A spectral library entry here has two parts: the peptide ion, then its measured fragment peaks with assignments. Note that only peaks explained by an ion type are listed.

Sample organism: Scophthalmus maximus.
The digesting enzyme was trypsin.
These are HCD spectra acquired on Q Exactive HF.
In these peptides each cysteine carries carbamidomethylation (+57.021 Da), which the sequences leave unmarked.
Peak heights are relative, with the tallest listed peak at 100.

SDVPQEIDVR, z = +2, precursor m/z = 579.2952
#1 175.071 ... 5 a2
#2 175.119 ... 9 y1
#3 197.129 ... 2 internal VP
#4 198.123 ... 4 internal PQ-28
#5 203.066 ... 20 b2
#6 226.119 ... 15 internal PQ
#7 274.187 ... 51 y2
#8 302.136 ... 6 b3
#9 355.162 ... 6 internal PQE
#10 371.196 ... 2 y6-18^2
#11 389.215 ... 4 y3
#12 420.218 ... 10 y7-17^2
#13 428.730 ... 79 y7^2
#14 478.264 ... 3 y8^2
#15 478.770 ... 3 y8^2 isotope
#16 502.298 ... 6 y4
#17 583.271 ... 20 internal PQEID
#18 631.341 ... 19 y5
#19 682.336 ... 2 internal PQEIDV
#20 759.399 ... 24 y6
#21 856.452 ... 100 y7
#22 955.524 ... 2 y8
Confidence: firm, 99%

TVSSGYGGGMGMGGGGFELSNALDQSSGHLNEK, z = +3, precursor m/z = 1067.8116
#1 129.103 ... 20 y1-18
#2 136.076 ... 20 Y immonium
#3 147.113 ... 22 y1
#4 173.128 ... 100 a2
#5 201.123 ... 51 b2
#6 390.199 ... 19 y3
#7 414.200 ... 15 b5-18
#8 697.373 ... 14 y6
#9 784.392 ... 22 y7
#10 871.432 ... 21 y8
#11 999.494 ... 14 y9
#12 1050.479 ... 15 y21-17^2
#13 1058.998 ... 34 y21^2
#14 1114.507 ... 42 y10
#15 1124.504 ... 23 y22^2
#16 1153.027 ... 23 y23^2
#17 1153.534 ... 43 y23^2 isotope
#18 1218.561 ... 15 y24^2
#19 1227.594 ... 23 y11
#20 1256.504 ... 31 b15
#21 1295.586 ... 18 y27-17^2
#22 1298.640 ... 21 y12
#23 1304.094 ... 46 y27^2
#24 1412.667 ... 18 y13
#25 1499.705 ... 22 y14
#26 1501.167 ... 17 y31^2
#27 1501.667 ... 42 y31^2 isotope
Confidence: firm, 99%